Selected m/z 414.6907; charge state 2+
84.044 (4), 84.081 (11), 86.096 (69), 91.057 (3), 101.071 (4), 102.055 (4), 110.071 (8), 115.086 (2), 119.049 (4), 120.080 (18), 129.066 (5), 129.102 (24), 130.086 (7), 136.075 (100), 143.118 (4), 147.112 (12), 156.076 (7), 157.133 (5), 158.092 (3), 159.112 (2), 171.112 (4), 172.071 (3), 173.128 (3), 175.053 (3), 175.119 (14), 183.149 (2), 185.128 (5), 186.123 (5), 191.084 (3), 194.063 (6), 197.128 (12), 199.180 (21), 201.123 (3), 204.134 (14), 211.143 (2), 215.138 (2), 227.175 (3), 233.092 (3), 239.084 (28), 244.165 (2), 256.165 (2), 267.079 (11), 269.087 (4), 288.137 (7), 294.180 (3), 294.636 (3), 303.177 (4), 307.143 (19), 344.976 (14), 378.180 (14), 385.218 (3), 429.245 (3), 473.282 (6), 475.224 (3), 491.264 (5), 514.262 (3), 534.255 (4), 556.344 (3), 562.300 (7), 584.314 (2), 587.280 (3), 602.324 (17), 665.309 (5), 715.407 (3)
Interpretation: YCALACGK (0.99)
Molecular formula: C35H57N9O10S2 | Error: -0.2 ppm | Bond coverage: 7 of 7 | Observed mass: 827.367 Da
Peak assignments: imm Y at 136.075, imm L/I at 86.096, a2 at 239.084, y1-H2O at 129.102, y3 at 307.143, y4 at 378.180, y2 at 204.134, y1 at 147.112, imm K-NH3 at 84.081, b2 at 267.079, y6 at 562.300, y1-NH3 at 130.086, int(CAL) at 288.137, y5 at 491.264, y7 at 665.309, int(AL-CO) at 157.133, int(AL) at 185.128, y2-H2O at 186.123, int(CA) at 175.053, int(ALA) at 256.165

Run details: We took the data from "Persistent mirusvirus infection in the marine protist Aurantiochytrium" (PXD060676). Experimental condition: organism: Aurantiochytrium limacinum; strain: ATCC MYA-1381. Digestion protease: trypsin. MS/MS on Orbitrap Fusion Lumos, fragmentation by HCD.